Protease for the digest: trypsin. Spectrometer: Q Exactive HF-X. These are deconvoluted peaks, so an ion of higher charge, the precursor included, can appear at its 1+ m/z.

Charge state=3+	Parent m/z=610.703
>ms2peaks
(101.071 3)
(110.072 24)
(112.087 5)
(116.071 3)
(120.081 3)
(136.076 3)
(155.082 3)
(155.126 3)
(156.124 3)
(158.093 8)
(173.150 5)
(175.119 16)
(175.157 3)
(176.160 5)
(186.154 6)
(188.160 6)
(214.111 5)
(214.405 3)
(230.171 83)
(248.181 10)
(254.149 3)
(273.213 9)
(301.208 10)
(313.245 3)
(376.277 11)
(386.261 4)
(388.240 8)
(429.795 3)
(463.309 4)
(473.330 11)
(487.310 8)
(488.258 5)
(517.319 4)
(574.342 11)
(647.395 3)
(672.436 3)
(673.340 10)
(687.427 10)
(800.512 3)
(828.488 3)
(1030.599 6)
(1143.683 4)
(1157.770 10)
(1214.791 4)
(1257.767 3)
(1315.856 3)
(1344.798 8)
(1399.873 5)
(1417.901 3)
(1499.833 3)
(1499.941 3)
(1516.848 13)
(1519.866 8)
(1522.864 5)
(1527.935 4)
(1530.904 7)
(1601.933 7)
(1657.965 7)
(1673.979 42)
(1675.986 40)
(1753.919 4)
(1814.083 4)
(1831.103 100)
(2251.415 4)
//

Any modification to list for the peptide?
Yes; a TMT 6/10/11-plex tag on the N-terminus and a TMT 6/10/11-plex tag on K7.

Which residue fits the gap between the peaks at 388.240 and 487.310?
The difference is 99.070, which corresponds to valine (V), residue mass 99.068.

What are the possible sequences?
[+229.1629]-ASVSLLK[+229.1629]GQGQAGR
Confidence in the match: very high, 99%

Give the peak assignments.
175.12 (y1), 488.26 (y5), 673.34 (y7), 1030.60 (y8), 1143.68 (y9), 301.21 (b1), 388.24 (b2), 487.31 (b3), 574.34 (b4), 687.43 (b5), 800.51 (b6), 1157.77 (b7), 1214.79 (b8), 1399.87 (b10), 1527.94 (b11), 158.09 (y1-NH3), 273.21 (a1), 1499.94 (a11), 101.07 (imm(Q)), 112.09 (imm(R-NH3)), 230.17 (cleaved tag)

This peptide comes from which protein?
Protein NYNRIN (NYNRIN, Q9P2P1), residues 709 to 722.

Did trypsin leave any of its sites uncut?
Missed cleavages: 1; C-terminal to K7.